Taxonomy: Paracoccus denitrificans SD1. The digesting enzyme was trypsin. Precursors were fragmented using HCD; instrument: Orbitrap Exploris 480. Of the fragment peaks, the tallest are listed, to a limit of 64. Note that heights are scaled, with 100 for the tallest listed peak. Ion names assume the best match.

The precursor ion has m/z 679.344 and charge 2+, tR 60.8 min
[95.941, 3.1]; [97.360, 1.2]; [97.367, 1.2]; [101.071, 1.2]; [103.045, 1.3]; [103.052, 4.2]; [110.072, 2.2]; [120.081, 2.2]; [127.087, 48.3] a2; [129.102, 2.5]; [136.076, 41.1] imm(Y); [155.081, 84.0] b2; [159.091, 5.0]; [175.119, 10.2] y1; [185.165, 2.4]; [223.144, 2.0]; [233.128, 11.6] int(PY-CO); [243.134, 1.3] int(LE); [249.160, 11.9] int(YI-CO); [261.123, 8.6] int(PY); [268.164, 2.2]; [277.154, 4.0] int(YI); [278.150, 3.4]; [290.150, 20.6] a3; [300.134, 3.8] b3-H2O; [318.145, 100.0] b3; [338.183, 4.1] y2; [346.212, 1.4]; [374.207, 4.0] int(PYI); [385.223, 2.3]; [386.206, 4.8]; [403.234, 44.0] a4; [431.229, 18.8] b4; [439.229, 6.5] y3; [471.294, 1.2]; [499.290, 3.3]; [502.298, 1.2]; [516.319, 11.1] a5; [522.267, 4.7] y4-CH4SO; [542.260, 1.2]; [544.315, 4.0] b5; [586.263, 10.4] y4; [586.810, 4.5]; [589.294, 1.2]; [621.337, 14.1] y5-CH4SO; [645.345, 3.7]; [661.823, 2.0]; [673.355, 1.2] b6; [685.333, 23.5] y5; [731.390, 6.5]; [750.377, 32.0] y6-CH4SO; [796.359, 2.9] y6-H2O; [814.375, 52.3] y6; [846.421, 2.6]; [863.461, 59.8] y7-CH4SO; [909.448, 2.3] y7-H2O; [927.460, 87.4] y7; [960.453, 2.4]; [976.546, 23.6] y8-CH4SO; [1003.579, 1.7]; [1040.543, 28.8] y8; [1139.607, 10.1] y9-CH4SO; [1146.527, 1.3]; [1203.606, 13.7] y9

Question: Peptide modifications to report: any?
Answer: Yes, the peptide is modified: oxidation on M8.

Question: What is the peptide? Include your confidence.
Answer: GPYILEVM[+15.9949]TYR
Estimated confidence: near certain

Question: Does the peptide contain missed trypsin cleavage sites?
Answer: No missed cleavages.

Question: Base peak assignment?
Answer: Ion: b3. m/z: 318.145. Corresponds to the first 3 residues (GPY), charge 1+.

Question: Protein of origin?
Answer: Pyruvate dehydrogenase E1 component subunit alpha (pdhA, A1B8W4), residues 240 to 250.

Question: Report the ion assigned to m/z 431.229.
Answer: That peak, m/z 431.229, is b4: the first 4 residues (GPYI), charge 1+.